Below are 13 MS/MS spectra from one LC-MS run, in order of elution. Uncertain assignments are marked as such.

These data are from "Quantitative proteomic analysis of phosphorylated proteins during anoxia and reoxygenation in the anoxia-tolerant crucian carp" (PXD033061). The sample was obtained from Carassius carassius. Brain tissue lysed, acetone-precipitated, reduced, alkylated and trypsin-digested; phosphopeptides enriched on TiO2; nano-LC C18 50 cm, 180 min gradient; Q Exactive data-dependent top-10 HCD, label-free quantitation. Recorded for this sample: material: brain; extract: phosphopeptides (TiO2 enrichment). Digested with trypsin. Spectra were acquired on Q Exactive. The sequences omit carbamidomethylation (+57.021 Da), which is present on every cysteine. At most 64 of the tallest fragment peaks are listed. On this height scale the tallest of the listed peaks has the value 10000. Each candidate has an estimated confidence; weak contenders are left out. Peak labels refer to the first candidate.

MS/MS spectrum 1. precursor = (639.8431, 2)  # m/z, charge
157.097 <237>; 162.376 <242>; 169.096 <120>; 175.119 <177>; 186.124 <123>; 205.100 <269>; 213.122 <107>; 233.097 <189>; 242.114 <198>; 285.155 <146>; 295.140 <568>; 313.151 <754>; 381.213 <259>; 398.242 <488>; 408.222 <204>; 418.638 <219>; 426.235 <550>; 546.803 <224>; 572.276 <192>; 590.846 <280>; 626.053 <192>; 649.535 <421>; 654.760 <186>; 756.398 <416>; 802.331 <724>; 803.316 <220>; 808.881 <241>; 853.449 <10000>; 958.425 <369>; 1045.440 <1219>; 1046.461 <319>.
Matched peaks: y1 +R at 175.119; y7 at 756.398; y8 +P at 853.449; b3 +SGP at 242.114; b4 +A at 313.151; b5 +L at 426.235; b4-H2O at 295.140; b5-H2O at 408.222; a4 at 285.155; a5 at 398.242; internal PA at 169.096
Possible identities:
1. SGPALPPEGNLAR (0.90)

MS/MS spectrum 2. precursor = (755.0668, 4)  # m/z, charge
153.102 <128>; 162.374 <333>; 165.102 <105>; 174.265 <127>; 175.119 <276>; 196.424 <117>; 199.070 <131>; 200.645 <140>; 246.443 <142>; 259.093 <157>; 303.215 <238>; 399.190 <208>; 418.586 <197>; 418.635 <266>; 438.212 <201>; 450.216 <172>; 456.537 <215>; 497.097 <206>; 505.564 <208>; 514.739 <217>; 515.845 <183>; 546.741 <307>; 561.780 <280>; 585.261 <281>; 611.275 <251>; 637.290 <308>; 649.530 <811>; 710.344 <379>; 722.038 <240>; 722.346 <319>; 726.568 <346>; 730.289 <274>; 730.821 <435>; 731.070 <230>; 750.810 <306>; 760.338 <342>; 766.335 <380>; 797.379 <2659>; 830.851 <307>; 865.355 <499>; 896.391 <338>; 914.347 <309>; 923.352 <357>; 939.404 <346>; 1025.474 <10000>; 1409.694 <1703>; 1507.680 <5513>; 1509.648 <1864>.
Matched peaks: y1 +R at 175.119; y2 +K at 303.215; y5 +YDE at 710.344; y6 +S at 797.379; y6++ at 399.190; y8 +PM at 1025.474; b11++ at 585.261; b14++ +SDE at 750.810; b17++ +EES at 923.352; b13-H3PO4++ at 637.290; b15-H3PO4++ at 766.335; b16-H3PO4++ at 830.851; b17-H2O++ at 914.347; internal EE at 259.093
Possible identities:
1. KGGKPGS[Phospho]ANYESDEEESFPMSYDEKR (0.55)
2. KGGKPGSANYES[Phospho]DEEESFPMSYDEKR (0.30)
The fragments leave the site open.

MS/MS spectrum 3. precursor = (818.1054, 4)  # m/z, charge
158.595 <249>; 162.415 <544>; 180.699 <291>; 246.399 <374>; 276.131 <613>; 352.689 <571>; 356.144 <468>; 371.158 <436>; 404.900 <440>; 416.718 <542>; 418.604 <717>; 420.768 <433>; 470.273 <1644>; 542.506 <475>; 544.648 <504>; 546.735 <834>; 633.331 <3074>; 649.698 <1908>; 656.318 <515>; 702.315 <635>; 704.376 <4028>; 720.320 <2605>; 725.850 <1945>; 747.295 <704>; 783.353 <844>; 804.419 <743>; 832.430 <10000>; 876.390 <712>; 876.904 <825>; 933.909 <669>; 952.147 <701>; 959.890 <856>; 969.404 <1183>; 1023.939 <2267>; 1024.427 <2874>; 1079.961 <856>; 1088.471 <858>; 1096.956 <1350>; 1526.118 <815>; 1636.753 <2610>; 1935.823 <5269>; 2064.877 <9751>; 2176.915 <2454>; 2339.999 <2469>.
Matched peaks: y12++ at 725.850; y13++ +D at 783.353; y14 +A at 1636.753; y15++ +D at 876.390; y16++ +D at 933.909; b4 at 470.273; b5 +Y at 633.331; b6 +A at 704.376; b6++ at 352.689; b7 +Q at 832.430; b7++ at 416.718; b11++ at 702.315; y17-H3PO4 at 1935.823; y18-H3PO4 at 2064.877; y19-H3PO4++ at 1096.956; y20-H3PO4 at 2339.999; internal QF at 276.131
Possible identities:
1. RVVDYAQFQES[Phospho]DDADEEYGRESARPEK (0.90)

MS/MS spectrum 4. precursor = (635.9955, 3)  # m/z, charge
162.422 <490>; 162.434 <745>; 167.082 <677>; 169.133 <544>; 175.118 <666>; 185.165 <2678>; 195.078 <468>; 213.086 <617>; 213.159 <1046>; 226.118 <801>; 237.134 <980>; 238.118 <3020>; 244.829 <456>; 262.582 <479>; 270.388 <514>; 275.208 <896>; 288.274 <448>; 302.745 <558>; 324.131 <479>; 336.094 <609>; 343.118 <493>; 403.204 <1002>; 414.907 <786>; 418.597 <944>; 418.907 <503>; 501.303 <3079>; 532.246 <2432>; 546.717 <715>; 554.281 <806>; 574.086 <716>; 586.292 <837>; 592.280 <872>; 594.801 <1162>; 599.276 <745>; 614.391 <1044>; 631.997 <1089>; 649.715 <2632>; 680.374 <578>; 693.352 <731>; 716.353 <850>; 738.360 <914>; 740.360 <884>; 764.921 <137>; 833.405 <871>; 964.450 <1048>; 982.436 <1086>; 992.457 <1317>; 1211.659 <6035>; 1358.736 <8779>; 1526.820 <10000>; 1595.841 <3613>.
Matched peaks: y2 +KK at 275.208; y4 +PE at 501.303; y5 +I at 614.391; y10 at 1211.659; y11 +F at 1358.736; y13 +PA at 1526.820; b2 +VL at 213.159; y14-H3PO4 at 1595.841; a2 at 185.165; internal PQ at 226.118; internal S[Phospho]PA at 336.094
Possible identities:
1. VLS[Phospho]PAFPQKEDIPEKK (0.90)

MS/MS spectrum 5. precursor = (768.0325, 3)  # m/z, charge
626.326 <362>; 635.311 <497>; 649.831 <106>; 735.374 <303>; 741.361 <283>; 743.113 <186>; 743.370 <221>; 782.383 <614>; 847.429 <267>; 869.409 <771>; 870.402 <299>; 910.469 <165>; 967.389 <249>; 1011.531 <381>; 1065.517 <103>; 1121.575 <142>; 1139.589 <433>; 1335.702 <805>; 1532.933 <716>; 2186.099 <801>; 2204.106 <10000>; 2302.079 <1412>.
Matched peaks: y5 at 635.311; y6 +F at 782.383; y7 +K at 910.469; y8 +T at 1011.531; y9 +Q at 1139.589; y11 +PV at 1335.702; b8 at 967.389; y9-H2O at 1121.575; b7-H3PO4 at 741.361; b8-H3PO4 at 869.409; b10-H3PO4 at 1065.517; parent-H3PO4+++ at 735.374; parent at 2302.079
Possible identities:
1. S[Phospho]REDLSAQPVQTKFPAYER (0.50)
2. SREDLS[Phospho]AQPVQTKFPAYER (0.40)
The fragments leave the site open.

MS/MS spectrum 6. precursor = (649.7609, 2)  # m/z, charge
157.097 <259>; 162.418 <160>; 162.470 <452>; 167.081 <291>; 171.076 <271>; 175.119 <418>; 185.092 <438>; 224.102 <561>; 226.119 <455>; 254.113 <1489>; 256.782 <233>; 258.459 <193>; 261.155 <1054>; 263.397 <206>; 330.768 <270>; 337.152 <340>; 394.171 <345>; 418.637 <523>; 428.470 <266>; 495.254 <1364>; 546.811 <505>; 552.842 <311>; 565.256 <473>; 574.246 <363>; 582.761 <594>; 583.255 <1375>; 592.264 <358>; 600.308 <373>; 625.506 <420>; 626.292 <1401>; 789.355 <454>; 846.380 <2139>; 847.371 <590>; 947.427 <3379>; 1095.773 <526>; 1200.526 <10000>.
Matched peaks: y2 +NK at 261.155; y4 +SF at 495.254; y5 +M at 626.292; y6 +Y at 789.355; y7 +G at 846.380; y8 +T at 947.427; b2-H3PO4 at 167.081; b3-H3PO4 at 254.113
Possible identities:
1. S[Phospho]PSTGYMSFNK (0.55)
2. SPS[Phospho]TGYMSFNK (0.45)
The fragments leave the site open.

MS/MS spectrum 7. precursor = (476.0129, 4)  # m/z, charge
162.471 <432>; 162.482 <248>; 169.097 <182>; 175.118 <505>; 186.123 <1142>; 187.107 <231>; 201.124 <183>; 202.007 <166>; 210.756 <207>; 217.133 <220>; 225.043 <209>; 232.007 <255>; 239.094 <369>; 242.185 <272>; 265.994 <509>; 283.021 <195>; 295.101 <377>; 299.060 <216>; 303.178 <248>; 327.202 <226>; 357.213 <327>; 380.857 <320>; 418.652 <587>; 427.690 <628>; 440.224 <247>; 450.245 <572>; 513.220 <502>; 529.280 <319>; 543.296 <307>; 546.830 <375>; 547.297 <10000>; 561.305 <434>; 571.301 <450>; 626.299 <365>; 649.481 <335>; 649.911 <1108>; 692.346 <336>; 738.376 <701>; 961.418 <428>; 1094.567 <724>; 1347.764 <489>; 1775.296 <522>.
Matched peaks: y1 +R at 175.118; y2 +Q at 303.178; y3 +F at 450.245; y4 +P at 547.297; b2 +LK at 242.185; b3 +D at 357.213; b11 at 1094.567; internal AP at 169.097; internal KG at 186.123
Possible identities:
1. LKDPEKGSAPAFLPFQR (0.90)

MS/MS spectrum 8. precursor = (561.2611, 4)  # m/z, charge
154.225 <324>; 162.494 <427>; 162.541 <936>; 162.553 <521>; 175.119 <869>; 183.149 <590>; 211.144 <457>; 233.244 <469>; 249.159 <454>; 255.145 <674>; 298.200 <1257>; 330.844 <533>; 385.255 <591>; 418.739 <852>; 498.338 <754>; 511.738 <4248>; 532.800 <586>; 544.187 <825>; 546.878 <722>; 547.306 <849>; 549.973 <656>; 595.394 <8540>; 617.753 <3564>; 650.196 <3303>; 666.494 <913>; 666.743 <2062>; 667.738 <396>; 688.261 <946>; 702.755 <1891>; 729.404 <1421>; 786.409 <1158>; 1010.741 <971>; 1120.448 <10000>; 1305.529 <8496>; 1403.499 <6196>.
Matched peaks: y1 +R at 175.119; y3 +LP at 385.255; y4 +L at 498.338; y5 +P at 595.394; y5++ at 298.200; b11++ at 666.743; b12 +A at 1403.499; y2-NH3 at 255.145; b9-NH3++ at 544.187; b10-H3PO4 at 1120.448; b11-H3PO4++ at 617.753; b12-H3PO4 at 1305.529; internal LP-CO at 183.149; internal LP at 211.144
Possible identities:
1. [Gln->pyro-Glu]-QHS[Phospho]LDEHHGNNAMLPLLPR (0.90)

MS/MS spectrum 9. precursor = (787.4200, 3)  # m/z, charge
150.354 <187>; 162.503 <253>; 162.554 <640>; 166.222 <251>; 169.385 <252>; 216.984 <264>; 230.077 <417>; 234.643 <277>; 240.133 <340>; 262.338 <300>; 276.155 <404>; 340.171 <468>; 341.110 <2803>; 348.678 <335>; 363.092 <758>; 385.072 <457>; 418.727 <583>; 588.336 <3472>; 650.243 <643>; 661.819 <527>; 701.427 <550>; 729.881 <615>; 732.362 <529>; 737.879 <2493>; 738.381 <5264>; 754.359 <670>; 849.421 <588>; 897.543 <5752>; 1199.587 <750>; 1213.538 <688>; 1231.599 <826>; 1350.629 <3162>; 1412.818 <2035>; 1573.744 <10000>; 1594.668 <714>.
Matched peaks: y6 at 588.336; y7 +I at 701.427; y9 +PV at 897.543; y14 at 1412.818; b12 at 1350.629; b13++ +L at 732.362; b3-H3PO4 at 340.171
Possible identities:
1. RNS[Phospho]PIAQTPPAHLPVIPGVTSK (0.50)
2. RNSPIAQT[Phospho]PPAHLPVIPGVTSK (0.35)
The fragments leave the site open.

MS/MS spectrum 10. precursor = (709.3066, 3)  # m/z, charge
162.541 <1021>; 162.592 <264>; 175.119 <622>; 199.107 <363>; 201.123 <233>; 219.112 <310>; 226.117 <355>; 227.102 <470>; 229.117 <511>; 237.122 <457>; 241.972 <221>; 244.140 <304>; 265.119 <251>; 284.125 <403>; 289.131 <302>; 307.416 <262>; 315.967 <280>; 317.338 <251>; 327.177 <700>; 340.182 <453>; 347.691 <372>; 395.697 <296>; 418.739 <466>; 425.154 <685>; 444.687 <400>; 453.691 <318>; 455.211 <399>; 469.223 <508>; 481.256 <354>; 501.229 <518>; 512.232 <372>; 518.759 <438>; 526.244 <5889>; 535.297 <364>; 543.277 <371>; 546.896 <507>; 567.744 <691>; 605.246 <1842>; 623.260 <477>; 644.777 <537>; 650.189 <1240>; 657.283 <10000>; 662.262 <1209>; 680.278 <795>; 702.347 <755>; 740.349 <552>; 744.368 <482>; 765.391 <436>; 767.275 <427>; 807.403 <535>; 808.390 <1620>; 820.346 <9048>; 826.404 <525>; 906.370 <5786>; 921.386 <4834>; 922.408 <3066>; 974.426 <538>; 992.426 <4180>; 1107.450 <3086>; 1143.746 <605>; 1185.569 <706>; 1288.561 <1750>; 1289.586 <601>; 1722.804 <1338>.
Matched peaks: y1 +R at 175.119; y3 +YM at 469.223; y4 +G at 526.244; y5 +M at 657.283; y6 +Y at 820.346; y7 +T at 921.386; y8 +A at 992.426; y9 +D at 1107.450; b2 +SR at 244.140; b3 +T[Phospho] at 425.154; b5 +PT at 623.260; b6 +G at 680.278; b8 +PE at 906.370; b8++ at 453.691; b10++ +LD at 567.744; y2-NH3 at 289.131; y8-H2O at 974.426; b3-H3PO4 at 327.177; b5-H2O at 605.246; b6-H2O at 662.262; b7-H3PO4++ at 340.182; b8-H3PO4 at 808.390; b8-H2O++ at 444.687; b9-H2O++ at 501.229; b10-H3PO4++ at 518.759; b12-H2O at 1288.561; b12-H2O++ at 644.777; internal PT at 199.107; internal LD-CO at 201.123; internal PE at 227.102; internal LD at 229.117; internal TY-CO at 237.122; internal TY at 265.119; internal GPE at 284.125; internal PELD at 455.211
Possible identities:
1. SRT[Phospho]PTGPELDATYMGYMR (0.95)

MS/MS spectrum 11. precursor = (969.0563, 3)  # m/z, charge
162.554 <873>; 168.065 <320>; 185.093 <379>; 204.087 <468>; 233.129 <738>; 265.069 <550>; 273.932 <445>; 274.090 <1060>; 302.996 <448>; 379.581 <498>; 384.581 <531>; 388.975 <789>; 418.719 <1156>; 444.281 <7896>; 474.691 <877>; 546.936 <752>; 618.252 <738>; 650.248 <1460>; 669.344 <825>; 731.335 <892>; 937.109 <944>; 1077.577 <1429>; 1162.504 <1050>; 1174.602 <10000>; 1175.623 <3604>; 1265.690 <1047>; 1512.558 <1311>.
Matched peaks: y4 at 444.281; y9 at 1077.577; y10 +P at 1174.602; y11++ +Y at 669.344; internal PS at 185.093; internal PYNEN at 618.252; internal PYNENI at 731.335
Possible identities:
1. KQGS[Phospho]IDS[Phospho]DMEDSDYPYNENIPSIK (0.15)
2. KQGSIDS[Phospho]DMEDS[Phospho]DYPYNENIPSIK (0.15)
3. KQGS[Phospho]IDSDMEDS[Phospho]DYPYNENIPSIK (0.15)
The fragments leave the site open.

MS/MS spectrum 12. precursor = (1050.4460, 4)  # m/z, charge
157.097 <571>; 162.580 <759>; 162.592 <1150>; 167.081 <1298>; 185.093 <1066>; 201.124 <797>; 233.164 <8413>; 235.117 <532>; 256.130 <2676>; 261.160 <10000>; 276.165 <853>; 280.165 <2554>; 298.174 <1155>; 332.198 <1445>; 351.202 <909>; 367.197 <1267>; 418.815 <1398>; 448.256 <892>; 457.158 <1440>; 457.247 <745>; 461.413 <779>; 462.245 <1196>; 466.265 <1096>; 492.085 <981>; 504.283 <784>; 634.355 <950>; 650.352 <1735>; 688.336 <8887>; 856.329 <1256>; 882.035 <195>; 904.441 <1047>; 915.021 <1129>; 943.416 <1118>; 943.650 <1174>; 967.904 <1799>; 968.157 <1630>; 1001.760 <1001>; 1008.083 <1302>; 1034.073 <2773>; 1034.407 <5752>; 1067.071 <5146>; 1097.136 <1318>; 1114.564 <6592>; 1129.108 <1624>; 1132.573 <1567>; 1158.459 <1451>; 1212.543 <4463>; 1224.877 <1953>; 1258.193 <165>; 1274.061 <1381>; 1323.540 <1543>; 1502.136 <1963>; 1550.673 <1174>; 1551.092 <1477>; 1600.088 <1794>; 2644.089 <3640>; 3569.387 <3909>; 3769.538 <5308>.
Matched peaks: y2 +TR at 276.165; y3 +W at 462.245; y5 +PE at 688.336; y9 at 1212.543; y23++ at 1551.092; y23+++ at 1034.407; b2 +FL at 261.160; b3 +A at 332.198; y7-H3PO4 at 904.441; y9-H3PO4 at 1114.564; y20-H3PO4 at 2644.089; y31-H3PO4 at 3769.538; a2 at 233.164; internal PS-CO at 157.097; internal PS-H2O at 167.081; internal PS at 185.093; internal SI at 201.124; internal HP at 235.117; internal APS at 256.130; internal PSI-H2O at 280.165; internal PSI at 298.174; internal PEDD at 457.158
Possible identities:
1. FLAPSISVSVPEDDPYHS[Phospho]DEEYYEHPLFS[Phospho]PEWTR (0.35)
2. FLAPSISVSVPEDDPYHSDEEYY[Phospho]EHPLFS[Phospho]PEWTR (0.15)
3. FLAPSISVSVPEDDPYHSDEEY[Phospho]YEHPLFS[Phospho]PEWTR (0.10)
4. FLAPSISVSVPEDDPY[Phospho]HSDEEYYEHPLFS[Phospho]PEWTR (0.05)
The fragments leave the site open.

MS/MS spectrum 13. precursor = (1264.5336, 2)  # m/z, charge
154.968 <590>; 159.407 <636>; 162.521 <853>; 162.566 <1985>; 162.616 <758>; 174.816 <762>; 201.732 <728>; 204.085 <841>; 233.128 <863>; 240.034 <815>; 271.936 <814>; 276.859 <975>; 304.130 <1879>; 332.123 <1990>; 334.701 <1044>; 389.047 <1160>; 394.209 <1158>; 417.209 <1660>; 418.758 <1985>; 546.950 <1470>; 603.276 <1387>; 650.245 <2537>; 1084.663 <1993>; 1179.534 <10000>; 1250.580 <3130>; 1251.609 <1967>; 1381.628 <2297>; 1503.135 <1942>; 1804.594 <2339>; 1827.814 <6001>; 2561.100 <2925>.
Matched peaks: y10 at 1179.534; y11 +A at 1250.580; y12 +M at 1381.628; y15 +PYW at 1827.814; b3-H3PO4 at 332.123; b6-H3PO4 at 603.276
Possible identities:
1. DS[Phospho]FIGTPYWMAPEVVMCETSK (0.55)
2. DSFIGT[Phospho]PYWMAPEVVMCETSK (0.35)
The fragments leave the site open.